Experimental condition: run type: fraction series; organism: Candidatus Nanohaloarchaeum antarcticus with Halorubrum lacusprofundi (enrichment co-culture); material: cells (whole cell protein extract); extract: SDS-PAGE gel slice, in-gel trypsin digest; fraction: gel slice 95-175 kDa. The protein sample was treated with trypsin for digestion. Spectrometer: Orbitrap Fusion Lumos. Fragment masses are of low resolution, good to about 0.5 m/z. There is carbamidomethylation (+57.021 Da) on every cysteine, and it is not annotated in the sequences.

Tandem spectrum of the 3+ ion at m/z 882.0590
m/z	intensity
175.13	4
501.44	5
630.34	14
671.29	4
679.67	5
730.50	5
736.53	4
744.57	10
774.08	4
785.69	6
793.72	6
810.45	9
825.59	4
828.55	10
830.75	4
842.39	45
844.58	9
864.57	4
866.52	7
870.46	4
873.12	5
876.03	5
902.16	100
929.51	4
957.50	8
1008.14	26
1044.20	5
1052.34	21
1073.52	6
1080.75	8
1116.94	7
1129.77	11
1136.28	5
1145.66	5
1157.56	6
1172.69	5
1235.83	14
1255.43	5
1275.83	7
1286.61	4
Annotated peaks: b15²⁺ at 902.16 | y7 at 842.39 | b17²⁺ at 1008.14 | y5 at 630.34 | b21²⁺ at 1235.83 | b19²⁺ at 1129.77 | b12²⁺ or b6 at 744.57 | y20³⁺ at 810.45 | b14²⁺ at 844.58 | y8 at 957.50 | y10 at 1157.56 | y15²⁺ at 873.12 | y4 at 501.44 | y1 at 175.13 | y11 at 1286.61
Top hit: SEREELRETVEEAEDPDENPDR (very strong, 99%)
Mods: none
Monoisotopic mass: 2643.1532 Da
Share of listed intensity explained: 64%
Measured neutral mass: 2643.155 Da
Order not shown by the fragments: S1-E2, R3-R7, E8-E11, A13-E14, P16-D17, P20-D21